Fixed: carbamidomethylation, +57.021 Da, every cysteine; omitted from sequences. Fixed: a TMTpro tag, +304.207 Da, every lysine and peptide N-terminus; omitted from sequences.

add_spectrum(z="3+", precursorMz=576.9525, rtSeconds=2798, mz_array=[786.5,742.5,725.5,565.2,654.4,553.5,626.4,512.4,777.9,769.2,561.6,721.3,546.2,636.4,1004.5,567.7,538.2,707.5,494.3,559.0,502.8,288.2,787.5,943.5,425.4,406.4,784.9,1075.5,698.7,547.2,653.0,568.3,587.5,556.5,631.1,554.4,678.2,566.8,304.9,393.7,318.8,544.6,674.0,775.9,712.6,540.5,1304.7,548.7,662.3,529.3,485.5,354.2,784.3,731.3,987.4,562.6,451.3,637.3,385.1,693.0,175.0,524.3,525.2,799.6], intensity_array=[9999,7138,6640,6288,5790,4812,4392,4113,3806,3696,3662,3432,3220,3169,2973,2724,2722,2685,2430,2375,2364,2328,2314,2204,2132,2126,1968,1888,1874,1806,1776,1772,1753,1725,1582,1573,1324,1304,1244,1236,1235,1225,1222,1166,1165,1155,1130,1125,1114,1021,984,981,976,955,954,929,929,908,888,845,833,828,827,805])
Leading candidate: TFTAW[Dioxidation]CNSHLR, probability 90%
Calculated mass: 1727.8374 Da; Mass error: -1.0 ppm; Bond coverage: 9 of 10; Order not shown by the fragments: C6-N7
Ion assignments: y1 175.0 | y2 288.2 | y3 425.4 | y4 512.4 | y6 786.5 | y6^2 393.7 | y7 1004.5 | y7^2 502.8 | y8 1075.5 | y8^2 538.2 | y10^2 662.3 | b1 406.4 | b2 553.5 | b3 654.4 | b4 725.5 | b5 943.5 | b8 1304.7 | b8^2 653.0 | b9^2 721.3 | b10^2 777.9 | y5-H2O^2 304.9 | b3-H2O 636.4 | b4-H2O 707.5 | b9-H2O^2 712.6 | y5 or a3 626.4 | b2 isotope 554.4 | b3-H2O isotope 637.3 | y6 isotope 787.5

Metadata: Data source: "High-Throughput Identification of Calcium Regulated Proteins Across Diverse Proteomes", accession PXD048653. Source organism: Homo sapiens. Conditions of this sample: strain: HEK293T; material: cell lysate, soluble fraction after heating; treatment: thermal gradient 42-62 °C (PISA); fraction: 2. Cleavage enzyme: trypsin. Note that the data were acquired on Orbitrap Eclipse with CID fragmentation. Fragment m/z values are accurate only to about 0.5.